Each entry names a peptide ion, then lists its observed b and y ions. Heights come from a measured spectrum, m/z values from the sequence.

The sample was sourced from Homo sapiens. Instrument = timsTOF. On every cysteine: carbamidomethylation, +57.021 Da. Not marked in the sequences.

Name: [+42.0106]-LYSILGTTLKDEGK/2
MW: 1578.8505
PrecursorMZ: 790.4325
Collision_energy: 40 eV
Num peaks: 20
319.165 12 b2
333.177 29 y3
406.197 32 b3
448.204 11 y4
519.281 11 b4
576.299 14 y5
632.365 12 b5
689.383 9 y6
689.387 31 b6
790.430 80 y7
790.435 100 b7
891.478 10 y8
891.482 11 b8
948.500 32 y9
1061.584 23 y10
1174.668 28 y11
1247.688 8 b11
1261.700 10 y12
1376.731 6 b12
1424.763 8 y13

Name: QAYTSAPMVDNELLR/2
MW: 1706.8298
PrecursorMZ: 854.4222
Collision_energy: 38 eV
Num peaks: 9
363.166 27 b3
464.214 29 b4
622.283 63 b6
759.400 22 y6
949.445 56 b9
1086.561 38 y9
1157.598 80 y10
1244.630 28 y11
1345.678 100 y12

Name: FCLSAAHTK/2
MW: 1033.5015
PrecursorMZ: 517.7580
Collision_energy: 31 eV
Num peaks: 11
248.160 25 y2
308.106 17 b2
385.219 21 y3
421.190 15 b3
456.257 17 y4
508.222 21 b4
527.294 29 y5
614.326 91 y6
727.410 100 y7
787.356 10 b7
887.440 27 y8

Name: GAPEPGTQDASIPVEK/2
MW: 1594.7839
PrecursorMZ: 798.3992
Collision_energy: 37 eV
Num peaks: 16
276.155 59 y2
355.161 48 b4
472.277 52 y4
509.235 75 b6
585.361 51 y5
672.393 55 y6
738.342 100 b8
743.430 33 y7
858.457 28 y8
924.406 42 b10
986.515 25 y9
1011.438 55 b11
1087.563 23 y10
1124.522 32 b12
1241.637 42 y12
1467.733 38 y14

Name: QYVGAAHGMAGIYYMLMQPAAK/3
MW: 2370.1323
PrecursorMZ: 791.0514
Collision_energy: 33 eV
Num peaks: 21
218.150 60 y2
386.240 40 y4
458.211 28 b9 2+
514.298 65 y5
578.782 57 b12 2+
608.299 100 y10 2+
645.339 92 y6
660.314 33 b13 2+
741.845 58 b14 2+
758.423 37 y7
784.374 59 b8
807.366 74 b15 2+
889.463 76 y8
891.430 29 y16 2+
990.978 25 y19 2+
993.457 43 b18 2+
1040.512 41 y20 2+
1043.473 42 b11
1052.527 75 y9
1156.557 63 b12
1215.590 46 y10

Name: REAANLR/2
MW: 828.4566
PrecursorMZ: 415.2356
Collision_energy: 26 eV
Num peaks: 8
286.151 47 b2
357.188 35 b3
402.246 100 y3
428.225 53 b4
473.283 88 y4
544.320 42 y5
655.352 30 b6
673.363 26 y6

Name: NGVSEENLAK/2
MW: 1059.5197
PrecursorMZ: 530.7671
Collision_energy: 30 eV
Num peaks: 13
271.140 26 b3
331.234 18 y3
445.277 25 y4
487.215 28 b5
574.320 36 y5
616.257 15 b6
703.362 32 y6
730.300 27 b7
790.394 100 y7
843.384 23 b8
889.463 21 y8
914.421 28 b9
946.484 16 y9

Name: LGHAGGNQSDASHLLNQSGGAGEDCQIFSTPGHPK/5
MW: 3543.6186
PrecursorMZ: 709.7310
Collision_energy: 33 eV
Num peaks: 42
304.151 91 b7 2+
379.209 18 b4
381.224 54 y3
411.696 67 b9 2+
435.727 61 y8 2+
438.246 58 y4
469.210 53 b10 2+
492.269 54 y9 2+
493.252 30 b6
535.299 32 y5
607.295 25 b7
616.774 80 b13 2+
636.314 57 y11 2+
636.346 34 y6
673.316 93 b14 2+
693.827 47 y12 2+
723.378 35 y7
729.858 45 b15 2+
735.353 46 b8
786.859 23 y14 2+
786.879 42 b16 2+
822.378 32 y15 2+
822.385 29 b9
850.888 48 y16 2+
850.909 30 b17 2+
870.447 76 y8
879.399 51 y17 2+
894.425 58 b18 2+
922.915 39 y18 2+
922.935 23 b19 2+
937.412 85 b10
951.446 47 b20 2+
983.531 29 y9
1008.449 32 b11
1015.475 39 b22 2+
1043.966 31 y20 2+
1079.997 40 b23 2+
1095.481 49 b12
1111.589 100 y10
1232.540 20 b13
1271.620 23 y11
1345.624 36 b14

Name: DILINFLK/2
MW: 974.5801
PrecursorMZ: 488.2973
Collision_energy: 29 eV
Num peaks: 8
229.118 15 b2
260.197 20 y2
342.202 26 b3
407.265 14 y3
521.308 46 y4
634.392 65 y5
747.476 100 y6
860.560 10 y7

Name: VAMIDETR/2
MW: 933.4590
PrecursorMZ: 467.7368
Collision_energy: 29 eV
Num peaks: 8
276.167 9 y2
302.153 8 b3
405.209 39 y3
415.237 8 b4
520.236 78 y4
633.320 100 y5
764.361 95 y6
835.398 65 y7

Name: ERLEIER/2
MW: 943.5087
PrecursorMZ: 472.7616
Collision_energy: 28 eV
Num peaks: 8
286.151 74 b2
304.162 84 y2
417.246 42 y3
528.278 61 b4
546.288 65 y4
641.362 71 b5
659.372 100 y5
770.404 60 b6

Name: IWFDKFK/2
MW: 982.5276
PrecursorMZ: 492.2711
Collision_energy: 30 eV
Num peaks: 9
294.181 32 y2
300.171 19 b2
422.276 17 y3
537.303 9 y4
562.266 14 b4
684.372 100 y5
690.361 8 b5
837.429 9 b6
870.451 66 y6

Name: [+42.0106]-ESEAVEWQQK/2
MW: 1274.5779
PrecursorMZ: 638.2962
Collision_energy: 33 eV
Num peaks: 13
259.092 21 b2
275.171 64 y2
388.135 98 b3
403.230 22 y3
459.172 57 b4
558.241 16 b5
589.309 67 y4
687.283 28 b6
718.352 100 y5
817.420 50 y6
888.457 79 y7
1001.421 23 b8
1017.500 25 y8

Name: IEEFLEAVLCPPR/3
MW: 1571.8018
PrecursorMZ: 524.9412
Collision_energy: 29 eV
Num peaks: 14
272.172 30 y2
369.224 45 y3
372.177 29 b3
406.726 24 y7 2+
471.247 42 y8 2+
519.245 70 b4
529.255 100 y4
632.329 33 b5
642.339 26 y5
741.408 43 y6
761.372 22 b6
812.445 54 y7
832.409 31 b7
931.477 36 b8